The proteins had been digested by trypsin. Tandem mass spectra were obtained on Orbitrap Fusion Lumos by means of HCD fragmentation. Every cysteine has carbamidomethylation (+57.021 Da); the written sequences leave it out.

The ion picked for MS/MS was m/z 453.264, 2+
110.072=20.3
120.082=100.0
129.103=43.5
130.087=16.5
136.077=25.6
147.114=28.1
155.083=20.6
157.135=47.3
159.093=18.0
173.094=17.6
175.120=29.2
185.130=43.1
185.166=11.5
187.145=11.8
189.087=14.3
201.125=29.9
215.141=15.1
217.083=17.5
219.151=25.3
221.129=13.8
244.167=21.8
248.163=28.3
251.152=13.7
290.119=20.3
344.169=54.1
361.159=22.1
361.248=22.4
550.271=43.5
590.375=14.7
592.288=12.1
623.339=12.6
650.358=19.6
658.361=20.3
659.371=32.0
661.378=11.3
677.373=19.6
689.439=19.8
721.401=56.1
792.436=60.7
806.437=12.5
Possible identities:
#1 IAASMALTK 99%
Monoisotopic mass: 904.5052 Da
Share of listed intensity explained: 40%
Bond coverage: 6 of 8
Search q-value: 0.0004
Measured neutral mass: 904.513 Da
Order not shown by the fragments: S4-A6
Fragment annotation:
110.072=20.3 ?
120.082=100.0 ?
129.103=43.5 y1-H2O
130.087=16.5 y1-NH3
136.077=25.6 ?
147.114=28.1 y1
155.083=20.6 ?
157.135=47.3 a2
159.093=18.0 ?
173.094=17.6 ?
175.120=29.2 ?
185.130=43.1 b2
185.166=11.5 ?
187.145=11.8 ?
189.087=14.3 ?
201.125=29.9 ?
215.141=15.1 ?
217.083=17.5 ?
219.151=25.3 ?
221.129=13.8 ?
244.167=21.8 ?
248.163=28.3 y2
251.152=13.7 ?
290.119=20.3 ASM internal
344.169=54.1 ?
361.159=22.1 AASM internal
361.248=22.4 y3
550.271=43.5 ?
590.375=14.7 ?
592.288=12.1 ?
623.339=12.6 ?
650.358=19.6 y6
658.361=20.3 b7
659.371=32.0 ?
661.378=11.3 ?
677.373=19.6 ?
689.439=19.8 ?
721.401=56.1 y7
792.436=60.7 y8
806.437=12.5 ?